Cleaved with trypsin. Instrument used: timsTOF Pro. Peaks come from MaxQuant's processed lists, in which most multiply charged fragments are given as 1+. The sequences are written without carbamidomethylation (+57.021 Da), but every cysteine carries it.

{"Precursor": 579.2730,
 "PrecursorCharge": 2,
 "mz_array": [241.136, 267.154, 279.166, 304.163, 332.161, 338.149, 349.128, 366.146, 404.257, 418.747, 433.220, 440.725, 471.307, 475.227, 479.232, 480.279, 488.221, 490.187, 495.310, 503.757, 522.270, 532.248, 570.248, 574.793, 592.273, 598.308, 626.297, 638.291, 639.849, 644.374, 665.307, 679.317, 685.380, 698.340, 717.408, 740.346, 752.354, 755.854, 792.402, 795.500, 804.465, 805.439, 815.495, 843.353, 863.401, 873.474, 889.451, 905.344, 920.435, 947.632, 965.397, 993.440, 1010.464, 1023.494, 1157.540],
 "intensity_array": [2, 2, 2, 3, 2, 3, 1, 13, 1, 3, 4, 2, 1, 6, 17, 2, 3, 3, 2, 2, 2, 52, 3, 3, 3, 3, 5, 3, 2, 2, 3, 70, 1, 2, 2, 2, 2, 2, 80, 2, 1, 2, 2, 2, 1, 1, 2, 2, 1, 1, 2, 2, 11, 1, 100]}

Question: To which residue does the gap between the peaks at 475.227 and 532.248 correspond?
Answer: Gap: 57.021 | Match: glycine (G) | Residue mass: 57.021

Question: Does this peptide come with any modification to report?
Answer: The answer is yes: dioxidation on W2.

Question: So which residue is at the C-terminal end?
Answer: Arginine [R].

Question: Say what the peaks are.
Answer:
304.163	y2 +ER
475.227	y4 +GN
532.248	y5 +G
679.317	y6 +F
792.402	y7 +L
1010.464	y8 +W(+31.99)
366.146	b2 +FW(+31.99)
479.232	b3 +L
626.297	b4 +F
740.346	b6 +GG
993.440	y8-NH3
665.307	b5-H2O
338.149	a2
598.308	a4
1157.540	prec
332.161	int(W(+31.99)L)

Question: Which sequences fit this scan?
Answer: FW(+31.99)LFGGNER
Posterior probability: 0.90
Lower-ranked matches: none

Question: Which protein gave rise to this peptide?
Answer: Glycine N-acyltransferase (Glyat, Q91XE0), residues 184 to 192.